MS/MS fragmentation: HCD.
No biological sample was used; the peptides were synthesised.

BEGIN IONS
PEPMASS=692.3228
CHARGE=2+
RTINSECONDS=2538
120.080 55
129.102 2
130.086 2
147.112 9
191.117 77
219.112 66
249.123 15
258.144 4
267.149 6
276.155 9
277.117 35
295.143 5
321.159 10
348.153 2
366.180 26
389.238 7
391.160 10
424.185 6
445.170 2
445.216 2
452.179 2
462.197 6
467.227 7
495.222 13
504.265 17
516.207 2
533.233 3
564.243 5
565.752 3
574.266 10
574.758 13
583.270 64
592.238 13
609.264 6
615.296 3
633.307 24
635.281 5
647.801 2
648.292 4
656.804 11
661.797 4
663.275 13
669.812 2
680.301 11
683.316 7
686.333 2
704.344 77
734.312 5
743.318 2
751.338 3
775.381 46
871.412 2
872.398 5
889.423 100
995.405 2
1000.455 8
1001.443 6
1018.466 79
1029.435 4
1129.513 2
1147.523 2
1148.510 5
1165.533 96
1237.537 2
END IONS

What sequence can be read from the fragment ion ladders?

Precursor: m/z 692.3228; charge: 2+; neutral mass: 1382.631 Da.

y ladder, starting at 19.018 for water plus a proton, read from the C-terminus:
y1 147.112: +128.094 = K
y2 276.155: +129.043 = E
y3 389.238: +113.083 = L/I
y4 504.265: +115.027 = D
y5 633.307: +129.042 = E
y6 704.344: +71.037 = A
y7 775.381: +71.037 = A
y8 889.423: +114.042 = N
y9 1018.466: +129.043 = E
y10 1165.533: +147.067 = F
Gap between the last y ion and the whole peptide (MH+): 218.11 = a gap, perhaps A + F

b series | from N-terminus | start H+ (1.007):
b2 219.112: +218.105 = a gap, perhaps A + F
b3 366.180: +147.068 = F
b4 495.222: +129.042 = E
b5 609.264: +114.042 = N
b6 680.301: +71.037 = A
b7 751.338: +71.037 = A
b9 995.405: +244.067 = a gap, perhaps D + E
b11 1237.537: +242.132 = a gap, perhaps E + L/I, or K + N
From the last b ion up to MH+ less water: 128.09 = K

That gives <gap 218.105>FENAAEDLEK; these steps do not settle the rest. L is written for L/I.

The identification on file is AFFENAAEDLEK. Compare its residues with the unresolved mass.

Gap 218.105 -> AF (218.106)
The peptide's calculated mass is 1382.635 Da.

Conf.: 0.99
Annotated peaks: 120.08 is imm. F; 129.10 is y1-H2O; 130.09 is y1-NH3; 147.11 is y1; 191.12 is a2; 219.11 is b2; 249.12 is int. FE-CO; 258.14 is y2-H2O; 267.15 is int. FF-CO; 276.16 is y2; 277.12 is int. FE; 295.14 is int. FF; 366.18 is b3; 389.24 is y3; 391.16 is int. FEN; 424.19 is int. FFE; 445.22 is y8^2; 462.20 is int. FENA; 467.23 is a4; 495.22 is b4; 504.27 is y4; 574.27 is y10-H2O^2; 574.76 is y10-NH3^2; 583.27 is y10^2; 592.24 is b5-NH3; 609.26 is b5; 615.30 is y5-H2O; 633.31 is y5; 647.80 is y11-H2O^2; 648.29 is y11-NH3^2; 656.80 is y11^2; 663.28 is b6-NH3; 680.30 is b6; 683.32 is precursor-H2O^2; 686.33 is y6-H2O; 704.34 is y6; 734.31 is b7-NH3; 751.34 is b7; 775.38 is y7; 871.41 is y8-H2O; 872.40 is y8-NH3; 889.42 is y8; 995.41 is b9; 1000.46 is y9-H2O; 1001.44 is y9-NH3; 1018.47 is y9; 1147.52 is y10-H2O; 1148.51 is y10-NH3; 1165.53 is y10; 1237.54 is b11